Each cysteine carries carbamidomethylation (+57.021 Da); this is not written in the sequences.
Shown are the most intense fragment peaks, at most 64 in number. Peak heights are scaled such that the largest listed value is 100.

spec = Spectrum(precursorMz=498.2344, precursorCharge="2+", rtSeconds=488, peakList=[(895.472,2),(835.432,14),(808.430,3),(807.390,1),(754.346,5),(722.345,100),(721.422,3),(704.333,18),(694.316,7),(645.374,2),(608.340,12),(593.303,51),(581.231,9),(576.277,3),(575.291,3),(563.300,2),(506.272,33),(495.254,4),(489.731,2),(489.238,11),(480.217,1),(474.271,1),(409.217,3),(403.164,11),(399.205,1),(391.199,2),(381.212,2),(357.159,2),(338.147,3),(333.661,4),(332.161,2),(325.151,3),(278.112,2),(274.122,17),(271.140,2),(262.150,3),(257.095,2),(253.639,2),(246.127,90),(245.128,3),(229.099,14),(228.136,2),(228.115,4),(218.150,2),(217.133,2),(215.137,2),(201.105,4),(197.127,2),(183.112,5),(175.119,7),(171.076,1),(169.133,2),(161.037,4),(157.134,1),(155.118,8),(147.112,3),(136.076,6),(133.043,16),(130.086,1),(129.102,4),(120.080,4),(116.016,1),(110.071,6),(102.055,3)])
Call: CLESPFSR
Probability: 0.99
Alternative assignments: none found
Mods: only the fixed ones
Precursor mass error: +0.0 ppm
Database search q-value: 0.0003
Observed mass: 994.454 Da
Stretches of unproven order: none
Interpreted peaks:
102.06  imm. E
120.08  imm. F
133.04  a1
175.12  y1
217.13  int. PF-28
245.13  int. PF
246.13  a2
253.64  y4^2+
262.15  y2
274.12  b2
332.16  int. SPF
403.16  b3
409.22  y3
506.27  y4
575.29  y5-18
576.28  y5-17
593.30  y5
704.33  y6-18
722.35  y6
835.43  y7

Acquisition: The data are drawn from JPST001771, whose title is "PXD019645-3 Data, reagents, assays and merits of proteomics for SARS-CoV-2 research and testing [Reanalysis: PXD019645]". The sample: material: cells. Digestion enzyme: trypsin. The instrument used was Orbitrap Fusion Lumos.